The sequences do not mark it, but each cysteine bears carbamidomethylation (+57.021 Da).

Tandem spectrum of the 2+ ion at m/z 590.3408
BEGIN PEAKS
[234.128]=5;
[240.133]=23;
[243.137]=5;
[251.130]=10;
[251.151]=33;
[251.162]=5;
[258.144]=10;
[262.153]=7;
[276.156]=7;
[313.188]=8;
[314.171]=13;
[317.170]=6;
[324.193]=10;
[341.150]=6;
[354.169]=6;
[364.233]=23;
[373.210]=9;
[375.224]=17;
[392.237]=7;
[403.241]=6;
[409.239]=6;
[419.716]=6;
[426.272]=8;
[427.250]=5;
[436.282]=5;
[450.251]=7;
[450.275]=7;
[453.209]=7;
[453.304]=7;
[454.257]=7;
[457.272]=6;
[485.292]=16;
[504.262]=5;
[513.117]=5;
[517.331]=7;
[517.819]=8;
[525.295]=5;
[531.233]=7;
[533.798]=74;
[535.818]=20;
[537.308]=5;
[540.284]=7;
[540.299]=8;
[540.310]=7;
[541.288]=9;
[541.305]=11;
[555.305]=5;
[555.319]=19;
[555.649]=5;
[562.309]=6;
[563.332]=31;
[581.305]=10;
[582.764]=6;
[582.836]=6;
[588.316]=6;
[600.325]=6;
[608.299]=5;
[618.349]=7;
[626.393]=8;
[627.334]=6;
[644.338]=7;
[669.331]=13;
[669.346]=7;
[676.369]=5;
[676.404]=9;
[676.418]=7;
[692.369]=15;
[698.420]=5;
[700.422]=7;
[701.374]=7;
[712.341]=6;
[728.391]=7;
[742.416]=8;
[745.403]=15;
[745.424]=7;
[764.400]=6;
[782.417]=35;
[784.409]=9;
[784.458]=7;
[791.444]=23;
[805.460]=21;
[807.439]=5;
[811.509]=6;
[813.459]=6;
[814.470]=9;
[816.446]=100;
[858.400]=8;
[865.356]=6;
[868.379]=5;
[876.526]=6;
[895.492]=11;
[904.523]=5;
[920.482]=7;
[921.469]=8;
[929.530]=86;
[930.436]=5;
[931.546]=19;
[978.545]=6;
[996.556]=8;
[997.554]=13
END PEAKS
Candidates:
1. IHLAQLEVEK	high
Cleavages seen: 8 of 9
Peak annotations: 251.151: b2 | 258.144: y2-H2O | 276.156: y2 | 313.188: internal LAQ | 364.233: b3 | 373.210: y6^2 | 375.224: y3 | 426.272: internal LAQL | 504.262: y4 | 525.295: y9-NH3^2 | 533.798: y9^2 | 563.332: b5 | 600.325: y5-NH3 | 676.418: b6 | 728.391: y6-NH3 | 745.403: y6 | 805.460: b7 | 816.446: y7 | 876.526: a8 | 904.523: b8 | 929.530: y8

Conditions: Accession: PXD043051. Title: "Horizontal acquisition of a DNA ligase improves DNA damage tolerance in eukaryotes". Sample origin: Adineta vaga. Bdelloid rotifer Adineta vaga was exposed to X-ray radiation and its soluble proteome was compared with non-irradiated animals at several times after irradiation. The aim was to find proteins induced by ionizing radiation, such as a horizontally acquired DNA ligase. Recorded for this sample: material: whole animal soluble protein extract. Proteolysis was carried out with trypsin. Measured on timsTOF Pro.